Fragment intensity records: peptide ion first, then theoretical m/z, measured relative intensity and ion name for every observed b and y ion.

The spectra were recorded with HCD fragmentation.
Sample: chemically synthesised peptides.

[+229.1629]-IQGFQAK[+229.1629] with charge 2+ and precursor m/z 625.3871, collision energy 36
343.254 | 73 b1,
376.276 | 83 y1,
447.313 | 59 y2,
471.313 | 75 b2,
528.334 | 20 b3,
575.371 | 22 y3,
722.440 | 18 y4,
779.461 | 86 y5,
803.461 | 46 b5,
874.498 | 21 b6,
907.520 | 100 y6

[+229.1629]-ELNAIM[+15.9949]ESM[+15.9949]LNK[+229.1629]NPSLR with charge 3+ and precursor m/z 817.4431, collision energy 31
175.119 | 83 y1,
288.203 | 8 y2,
359.213 | 73 b1,
375.235 | 4 y3,
472.297 | 100 b2,
529.319 | 12 y7++,
585.861 | 21 y8++,
586.340 | 67 b3,
657.377 | 67 b4,
659.379 | 12 y9++,
702.895 | 40 y10++,
767.416 | 40 y11++,
770.461 | 73 b5,
840.934 | 8 y12++,
897.476 | 4 y13++,
917.496 | 19 b6,
932.995 | 12 y14++,
943.589 | 8 y6,
990.016 | 27 y15++,
1038.547 | 4 b14++,
1046.539 | 29 b7,
1057.632 | 17 y7,
1082.063 | 6 b15++,
1133.571 | 4 b8,
1138.605 | 17 b16++,
1170.716 | 8 y8,
1404.783 | 4 y10

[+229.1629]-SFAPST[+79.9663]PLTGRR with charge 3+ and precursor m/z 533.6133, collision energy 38
175.119 | 28 y1,
194.624 | 2 y3++,
245.148 | 6 y4++,
301.690 | 2 y5++,
317.202 | 7 b1,
350.217 | 100 y6++,
388.242 | 5 y3,
464.271 | 29 b2,
489.289 | 38 y4,
535.308 | 92 b3,
602.373 | 7 y5,
632.361 | 3 b4,
699.426 | 6 y6,
719.393 | 4 b5

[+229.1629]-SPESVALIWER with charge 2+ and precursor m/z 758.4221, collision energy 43
175.119 | 100 y1,
304.162 | 11 y2,
317.202 | 73 b1,
414.255 | 2 b2,
490.241 | 16 y3,
543.298 | 17 b3,
600.325 | 1 y10++,
603.325 | 9 y4,
630.330 | 33 b4,
716.409 | 6 y5,
729.398 | 30 b5,
787.446 | 10 y6,
800.435 | 57 b6,
886.515 | 6 y7,
913.519 | 27 b7,
973.547 | 16 y8,
1026.603 | 6 b8,
1102.589 | 4 y9,
1199.642 | 23 y10

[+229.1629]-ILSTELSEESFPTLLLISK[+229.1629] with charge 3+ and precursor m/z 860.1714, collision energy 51
343.254 | 78 b1,
376.276 | 54 y1,
456.338 | 50 b2,
463.308 | 63 y2,
543.370 | 32 b3,
576.392 | 30 y3,
644.418 | 34 b4,
689.476 | 16 y4,
773.461 | 100 b5,
802.560 | 4 y5,
886.545 | 25 b6,
973.577 | 14 b7,
1102.619 | 5 b8,
1231.662 | 4 b9

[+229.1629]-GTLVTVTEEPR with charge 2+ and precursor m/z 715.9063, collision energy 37
175.119 | 19 y1,
272.172 | 100 y2,
287.192 | 7 b1,
388.239 | 14 b2,
401.214 | 8 y3,
501.323 | 24 b3,
530.257 | 1 y4,
600.392 | 29 b4,
631.305 | 4 y5,
701.440 | 24 b5,
730.373 | 4 y6,
800.508 | 13 b6,
831.421 | 10 y7,
901.556 | 8 b7,
930.489 | 7 y8,
1030.598 | 12 b8,
1043.573 | 5 y9,
1144.621 | 4 y10,
1159.641 | 14 b9